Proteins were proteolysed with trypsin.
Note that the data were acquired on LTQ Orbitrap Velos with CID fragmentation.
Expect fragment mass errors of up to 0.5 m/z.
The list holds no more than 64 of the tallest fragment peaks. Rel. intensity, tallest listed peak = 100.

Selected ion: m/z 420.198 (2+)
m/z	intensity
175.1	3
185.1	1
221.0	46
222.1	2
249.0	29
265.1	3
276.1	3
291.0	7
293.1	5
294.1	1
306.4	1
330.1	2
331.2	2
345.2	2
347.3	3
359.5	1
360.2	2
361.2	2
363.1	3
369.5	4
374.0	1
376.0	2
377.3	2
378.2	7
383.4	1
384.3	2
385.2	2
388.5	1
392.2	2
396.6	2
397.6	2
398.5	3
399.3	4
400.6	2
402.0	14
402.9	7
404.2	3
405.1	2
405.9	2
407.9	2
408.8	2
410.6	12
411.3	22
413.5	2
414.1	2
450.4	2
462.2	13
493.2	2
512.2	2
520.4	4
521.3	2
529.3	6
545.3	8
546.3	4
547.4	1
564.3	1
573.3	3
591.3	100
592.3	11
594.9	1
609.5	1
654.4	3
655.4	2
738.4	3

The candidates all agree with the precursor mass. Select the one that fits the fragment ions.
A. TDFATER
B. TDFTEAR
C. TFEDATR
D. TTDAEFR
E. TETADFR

C, sequence TFEDATR. Count of matched b and y ions: 4 for A, 3 for B, 11 for C, 3 for D and 5 for E.

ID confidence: very high
Labelled peaks:
175.1 y1
221.0 a2
249.0 b2
276.1 y2
347.3 y3
378.2 b3
411.3 precursor-H2O 2+
462.2 y4
573.3 y5-H2O
591.3 y5
592.3 y5 iso1
738.4 y6